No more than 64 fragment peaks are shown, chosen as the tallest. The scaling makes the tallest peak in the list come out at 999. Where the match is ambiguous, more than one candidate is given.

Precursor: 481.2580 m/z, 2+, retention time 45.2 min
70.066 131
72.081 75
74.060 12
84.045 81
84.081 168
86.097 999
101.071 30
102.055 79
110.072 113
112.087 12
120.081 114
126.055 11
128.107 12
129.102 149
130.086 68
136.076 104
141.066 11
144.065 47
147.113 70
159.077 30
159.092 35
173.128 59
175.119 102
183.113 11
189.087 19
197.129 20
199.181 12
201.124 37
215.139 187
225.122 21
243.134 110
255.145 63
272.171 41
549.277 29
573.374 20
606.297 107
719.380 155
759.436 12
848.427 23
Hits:
- LELGYNPR (99%)
Mods: none
Mass error: -1.5 ppm
Share of listed intensity explained: 66%
Cleavages seen: 6 of 7
Matched peaks: 70.066 imm. P | 84.045 imm. E-H2O | 86.097 imm. L/I | 102.055 imm. E | 112.087 imm. R-NH3 | 136.076 imm. Y | 175.119 y1 | 215.139 a2 | 225.122 b2-H2O | 243.134 b2 | 255.145 y2-NH3 | 272.171 y2 | 549.277 y4 | 606.297 y5 | 719.380 y6 | 848.427 y7

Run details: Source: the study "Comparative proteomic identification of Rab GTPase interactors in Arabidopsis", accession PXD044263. The sample under study is from Arabidopsis thaliana. Recorded for this sample: strain: Col-0; material: roots; treatment: naphthyl acetic acid; dose: 5 µM; time: 3 days after treatment (17 days growth); medium: 0.3x Murashige and Skoog, 1% sucrose, liquid; extract: anti-GFP co-immunoprecipitation of crosslinked microsomes. Digest: trypsin. The data come from Q Exactive.